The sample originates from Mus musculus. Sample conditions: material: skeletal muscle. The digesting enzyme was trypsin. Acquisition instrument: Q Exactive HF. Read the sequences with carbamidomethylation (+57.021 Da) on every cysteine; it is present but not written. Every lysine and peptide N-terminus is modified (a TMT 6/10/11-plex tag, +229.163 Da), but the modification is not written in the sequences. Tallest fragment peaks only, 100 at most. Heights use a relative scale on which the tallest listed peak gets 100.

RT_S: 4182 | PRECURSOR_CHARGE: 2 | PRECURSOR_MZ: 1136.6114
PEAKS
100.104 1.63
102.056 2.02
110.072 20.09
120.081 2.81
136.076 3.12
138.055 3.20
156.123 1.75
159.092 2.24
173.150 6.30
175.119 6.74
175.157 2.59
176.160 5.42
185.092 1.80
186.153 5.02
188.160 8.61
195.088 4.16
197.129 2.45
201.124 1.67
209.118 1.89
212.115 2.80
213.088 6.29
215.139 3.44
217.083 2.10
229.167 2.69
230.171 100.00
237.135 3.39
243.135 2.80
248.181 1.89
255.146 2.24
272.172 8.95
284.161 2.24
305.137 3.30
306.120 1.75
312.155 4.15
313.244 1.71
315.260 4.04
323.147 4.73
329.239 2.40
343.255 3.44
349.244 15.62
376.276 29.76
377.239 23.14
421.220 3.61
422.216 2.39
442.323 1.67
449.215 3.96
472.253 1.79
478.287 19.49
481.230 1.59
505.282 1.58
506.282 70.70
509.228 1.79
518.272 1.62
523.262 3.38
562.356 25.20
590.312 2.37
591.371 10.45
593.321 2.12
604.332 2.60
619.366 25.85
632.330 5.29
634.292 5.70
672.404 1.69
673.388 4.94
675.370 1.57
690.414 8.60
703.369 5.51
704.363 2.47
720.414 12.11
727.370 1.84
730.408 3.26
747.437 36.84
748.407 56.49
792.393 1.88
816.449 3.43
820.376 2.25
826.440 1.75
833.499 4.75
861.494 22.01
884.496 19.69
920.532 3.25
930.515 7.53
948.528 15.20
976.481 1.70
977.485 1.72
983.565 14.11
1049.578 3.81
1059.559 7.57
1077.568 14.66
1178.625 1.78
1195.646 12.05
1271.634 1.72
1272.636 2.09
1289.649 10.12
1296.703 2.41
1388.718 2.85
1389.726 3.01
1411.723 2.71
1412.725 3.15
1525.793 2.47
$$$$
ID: FEIELSEPDVHGQWK
Posterior probability: 0.99
PTMs: only the fixed ones
Elemental formula: C99[13C]8H160N22[15N]2O30
Theoretical neutral mass: 2271.1941 Da
Precursor mass error: +6.2 ppm
Explained intensity: 82%
Bond coverage: 13 of 14
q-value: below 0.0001
Order not fixed by the main ion series: P8-D9
Assignments:
376.28 y1
562.36 y2
690.41 y3
747.44 y4
884.50 y5
983.57 y6
1195.65 y8
1411.72 y10
377.24 b1
506.28 b2
619.37 b3
748.41 b4
861.49 b5
948.53 b6
1077.57 b7
1289.65 b9
1388.72 b10
672.40 y3-H2O
673.39 y3-NH3
1178.63 y8-NH3
930.52 b6-H2O
1059.56 b7-H2O
1271.63 b9-H2O
349.24 a1
478.29 a2
591.37 a3
720.41 a4
833.50 a5
920.53 a6
1049.58 a7
185.09 PD-CO internal
195.09 HG internal
201.12 LS internal
213.09 PD internal
215.14 EI-CO internal
217.08 SE internal
237.14 VH internal
243.14 EI internal
312.16 PDV internal
323.15 HGQ internal
422.22 VHGQ internal
449.22 PDVH internal
509.23 HGQW internal
634.29 PDVHGQ internal
102.06 imm. E
110.07 imm. H
120.08 imm. F
159.09 imm. W
230.17 intact tag
1272.64 b9-H2O 13C
1389.73 b10 13C
1412.73 y10 13C